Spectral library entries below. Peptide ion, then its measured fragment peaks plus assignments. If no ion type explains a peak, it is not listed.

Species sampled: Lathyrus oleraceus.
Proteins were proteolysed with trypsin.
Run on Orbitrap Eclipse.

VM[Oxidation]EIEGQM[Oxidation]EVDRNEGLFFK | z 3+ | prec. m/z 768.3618
120.0808, 47 "imm(F)"; 129.1020, 20 "y1-H2O"; 130.0858, 14 "y1-NH3"; 147.1129, 24 "y1"; 183.1130, 20 "b2-CH4SO"
247.1115, 44 "b2"; 294.1816, 38 "y2"; 312.1566, 13 "b3-CH4SO"; 376.1543, 47 "b3"; 390.1698, 14 "int(M[Oxidation]EI)"
441.2509, 23 "y3"; 611.3538, 11 "y5"; 718.8596, 16 "y12-CH4SO²⁺"; 747.0293, 20 "parent-CH4SO³⁺"; 747.3639, 33 "parent-CH4SO³⁺ isotope"
750.8599, 8 "y12²⁺"; 751.3593, 11 "y12²⁺ isotope"; 811.4017, 26 "y14-CH4SO²⁺"; 843.4000, 46 "y14²⁺"; 875.9227, 39 "y15-CH4SO²⁺"
876.4251, 46 "y15-CH4SO²⁺ isotope"; 898.9189, 14 "y15-H2O²⁺"; 899.4169, 18 "y15-NH3²⁺"; 907.9218, 78 "y15²⁺"; 932.4630, 26 "y16-CH4SO²⁺"
964.4642, 48 "y16²⁺"; 996.9843, 51 "y17-CH4SO²⁺"; 997.4861, 80 "y17-CH4SO²⁺ isotope"; 1010.5410, 18 "y8"; 1019.9785, 20 "y17-H2O²⁺"
1028.9852, 100 "y17²⁺"
Match probability: 0.99

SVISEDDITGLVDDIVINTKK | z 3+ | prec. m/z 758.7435
159.1124, 100 "a2"; 187.1077, 35 "b2"; 201.1227, 9 "int(IS)"; 447.1378, 27 "int(SEDD)"; 490.2947, 18 "y4"
603.3885, 16 "y5"; 879.9756, 17 "y16²⁺"; 930.5760, 11 "y8"; 944.4988, 12 "y17²⁺"; 988.0174, 33 "y18²⁺"
988.5187, 49 "y18²⁺ isotope"; 1044.5587, 18 "y19²⁺"; 1045.5872, 36 "y9"; 1144.6553, 33 "y10"; 1314.7649, 36 "y12"
1415.8149, 44 "y13"
Match probability: 0.99

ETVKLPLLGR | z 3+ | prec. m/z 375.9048
84.0443, 4 "imm(E-H2O)"; 84.0807, 8 "imm(K-NH3)"; 86.0963, 15 "imm(L/I)"; 102.0548, 3 "a1"; 112.0868, 2 "imm(R-NH3)"
158.0924, 10 "y1-NH3"; 171.1128, 2 "int(LG)"; 175.1190, 28 "y1"; 183.1492, 9 "int(LP-CO)"; 203.1026, 2 "a2"
211.1440, 5 "int(LP)"; 213.0870, 4 "b2-H2O"; 215.1139, 14 "y2-NH3"; 228.1708, 10 "int(VK)"; 232.1405, 37 "y2"
278.1845, 7 "y5²⁺"; 312.1564, 2 "b3-H2O"; 324.2284, 2 "int(LPL)"; 328.1981, 8 "y3-NH3"; 341.2553, 2 "int(VKL)"
345.2245, 100 "y3"; 440.2500, 13 "b4-H2O"; 442.3015, 2 "int(TVKL)"; 458.3082, 31 "y4"; 538.3302, 2 "y5-NH3"
553.3336, 69 "b5-H2O"; 555.3604, 38 "y5"; 571.3441, 5 "b5"; 650.3865, 14 "b6-H2O"; 668.4412, 9 "y6"
763.4685, 4 "b7-H2O"; 796.5380, 3 "y7"
Match probability: 0.99

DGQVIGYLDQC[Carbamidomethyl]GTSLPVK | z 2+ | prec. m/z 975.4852
129.1017, 4 "y1-H2O"; 130.0855, 3 "y1-NH3"; 136.0751, 6 "imm(Y)"; 145.0601, 3 "a2"; 147.1125, 9 "y1"
173.0554, 7 "b2"; 185.1642, 4 "int(VI-CO)"; 186.0871, 3 "int(GQ)"; 197.1272, 3 "int(PV)"; 213.1596, 3 "int(VI)"
283.1030, 15 "b3-H2O"; 285.1567, 3 "int(GQV)"; 301.1138, 64 "b3"; 334.1731, 3 "int(IGY)"; 343.2338, 30 "y3"
372.1876, 9 "a4"; 382.1708, 4 "b4-H2O"; 400.1823, 39 "b4"; 456.3193, 6 "y4"; 485.2722, 3 "a5"
513.2673, 6 "b5"; 543.3505, 7 "y5"; 644.4047, 3 "y6"; 701.4208, 10 "y7"; 705.3571, 4 "a7"
733.3535, 8 "b7"; 861.4523, 14 "y8"; 972.4861, 9 "y9-NH3"; 989.5079, 17 "y9"; 1104.5344, 37 "y10"
1217.6215, 38 "y11"; 1380.6793, 21 "y12"; 1437.7041, 100 "y13"; 1550.7863, 35 "y14"
Match probability: 0.99

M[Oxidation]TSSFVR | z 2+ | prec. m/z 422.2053
120.0807, 32 "imm(F)"; 158.0925, 7 "y1-NH3"; 175.1191, 53 "y1"; 185.0923, 6 "b2-CH4SO"; 221.0955, 14 "a2"
249.0907, 14 "b2"; 257.1613, 12 "y2-NH3"; 274.1874, 23 "y2"; 404.2257, 12 "y3-NH3"; 413.6953, 4 "parent-NH3²⁺"
508.2879, 60 "y4"; 577.3080, 10 "y5-H2O"; 595.3191, 100 "y5"; 678.3554, 4 "y6-H2O"; 696.3658, 29 "y6"
Match probability: 0.99